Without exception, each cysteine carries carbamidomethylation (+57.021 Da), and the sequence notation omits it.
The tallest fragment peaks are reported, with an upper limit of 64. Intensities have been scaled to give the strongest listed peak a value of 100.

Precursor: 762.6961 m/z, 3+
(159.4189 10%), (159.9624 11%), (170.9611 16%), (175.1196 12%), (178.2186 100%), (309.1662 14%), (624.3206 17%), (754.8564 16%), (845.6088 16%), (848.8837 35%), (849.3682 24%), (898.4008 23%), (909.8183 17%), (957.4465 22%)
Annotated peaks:
| m/z | ion |
|---|---|
| 175.1196 | y1 +R |
| 957.4465 | y8 |
| 848.8837 | y14++ |
| 898.4008 | y15++ +V |
Best candidate: FTK(gg)VCEALEHGHVEWSSR, probability 60%

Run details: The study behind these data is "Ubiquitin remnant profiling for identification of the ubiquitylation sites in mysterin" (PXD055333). The sample analysed here came from Homo sapiens. Sample conditions: strain: HEK293T; material: cells; genotype: mysterin ATPase mutant (K2426A/K2775A) overexpression; extract: K-ε-GG ubiquitin remnant peptide enrichment. The protease here was trypsin. These are HCD spectra acquired on Orbitrap Fusion Lumos.